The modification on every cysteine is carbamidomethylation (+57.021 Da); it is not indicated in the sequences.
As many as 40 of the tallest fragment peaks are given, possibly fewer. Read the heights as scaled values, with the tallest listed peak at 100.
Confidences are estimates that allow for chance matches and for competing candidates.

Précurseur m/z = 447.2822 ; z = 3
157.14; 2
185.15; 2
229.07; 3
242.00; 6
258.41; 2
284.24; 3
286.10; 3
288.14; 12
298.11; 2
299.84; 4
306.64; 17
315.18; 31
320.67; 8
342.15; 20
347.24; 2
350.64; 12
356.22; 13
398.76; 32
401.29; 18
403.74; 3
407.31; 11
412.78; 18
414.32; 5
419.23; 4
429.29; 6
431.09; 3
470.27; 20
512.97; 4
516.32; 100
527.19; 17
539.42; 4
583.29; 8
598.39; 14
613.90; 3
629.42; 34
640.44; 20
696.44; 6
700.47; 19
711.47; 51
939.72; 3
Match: LKDGILAIDLLR, probability 0.99
Elemental formula: C61H110N16O17
Monoisotopic mass: 1338.8235 Da
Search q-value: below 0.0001
Measured neutral mass: 1338.825 Da
Ion assignments:
288.14 → y2
401.29 → y3
516.32 → y4
629.42 → y5
315.18 → y5²⁺
700.47 → y6
350.64 → y6²⁺
407.31 → y7²⁺
613.90 → y11²⁺
414.32 → b4
640.44 → b6
320.67 → b6²⁺
711.47 → b7
356.22 → b7²⁺
412.78 → b8²⁺
470.27 → b9²⁺
583.29 → b11²⁺
157.14 → y1-H2O
347.24 → b7-H2O²⁺
527.19 → b5 or b10²⁺

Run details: This sample is of Staphylococcus aureus subsp. aureus str. Newman origin. Digestion enzyme: trypsin. Fragmentation: CID. Low-resolution MS/MS; allow 0.5 m/z on fragment masses.